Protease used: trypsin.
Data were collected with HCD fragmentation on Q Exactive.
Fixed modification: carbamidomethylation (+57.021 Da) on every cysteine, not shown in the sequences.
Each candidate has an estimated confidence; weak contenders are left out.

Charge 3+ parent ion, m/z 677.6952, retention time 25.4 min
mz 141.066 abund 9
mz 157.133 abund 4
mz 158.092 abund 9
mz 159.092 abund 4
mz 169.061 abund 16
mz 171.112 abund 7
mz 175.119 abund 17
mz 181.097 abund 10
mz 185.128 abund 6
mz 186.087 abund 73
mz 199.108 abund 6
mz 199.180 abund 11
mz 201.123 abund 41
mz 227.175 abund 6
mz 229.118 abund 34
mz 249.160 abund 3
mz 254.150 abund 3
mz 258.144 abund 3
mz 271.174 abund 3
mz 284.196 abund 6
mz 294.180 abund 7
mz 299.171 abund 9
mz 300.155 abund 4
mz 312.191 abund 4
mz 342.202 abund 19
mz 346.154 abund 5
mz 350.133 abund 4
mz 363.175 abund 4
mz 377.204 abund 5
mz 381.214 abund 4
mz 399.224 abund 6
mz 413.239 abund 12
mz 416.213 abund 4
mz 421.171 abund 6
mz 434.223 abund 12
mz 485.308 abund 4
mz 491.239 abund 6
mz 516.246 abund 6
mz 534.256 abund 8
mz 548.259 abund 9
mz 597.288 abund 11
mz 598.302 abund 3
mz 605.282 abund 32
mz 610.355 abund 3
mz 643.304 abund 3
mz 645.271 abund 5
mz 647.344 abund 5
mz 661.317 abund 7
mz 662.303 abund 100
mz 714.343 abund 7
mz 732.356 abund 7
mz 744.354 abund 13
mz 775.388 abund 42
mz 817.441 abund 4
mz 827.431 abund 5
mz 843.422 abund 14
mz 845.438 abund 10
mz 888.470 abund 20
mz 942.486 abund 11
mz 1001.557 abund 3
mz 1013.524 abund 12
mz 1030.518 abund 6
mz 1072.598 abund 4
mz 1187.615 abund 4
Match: ANIPTISFDAIIIGGGGAGMR
Confidence: secure, 99%
Other candidates: n/a
Mods: none | Molecular formula: C89H147N25O27S | Precursor error: +0.9 ppm | Order not fixed by the main ion series: A1-N2, P4-I6, S7-F8, A18-M20
Identified fragments: 157.133 = AI-CO internal, 158.092 = a2, 169.061 = b2-NH3, 171.112 = IG internal, 175.119 = y1, 181.097 = PT-H2O internal, 185.128 = AI internal, 186.087 = b2, 199.108 = PT internal, 199.180 = II-CO internal, 201.123 = IS internal, 227.175 = II internal, 271.174 = a3, 284.196 = IIG internal, 294.180 = IPT-H2O internal, 299.171 = b3, 300.155 = DAI internal, 312.191 = IPT internal, 346.154 = y3-NH3, 350.133 = SFD internal, 399.224 = PTIS internal, 413.239 = DAII internal, 421.171 = SFDA internal, 434.223 = y4, 491.239 = y5, 548.259 = y6, 605.282 = y7, 610.355 = b6, 645.271 = y8-NH3, 661.317 = PTISFD internal, 662.303 = y8, 775.388 = y9, 827.431 = b8-NH3, 888.470 = y10, 1001.557 = y11, 1030.518 = b10, 1072.598 = y12, 1187.615 = y13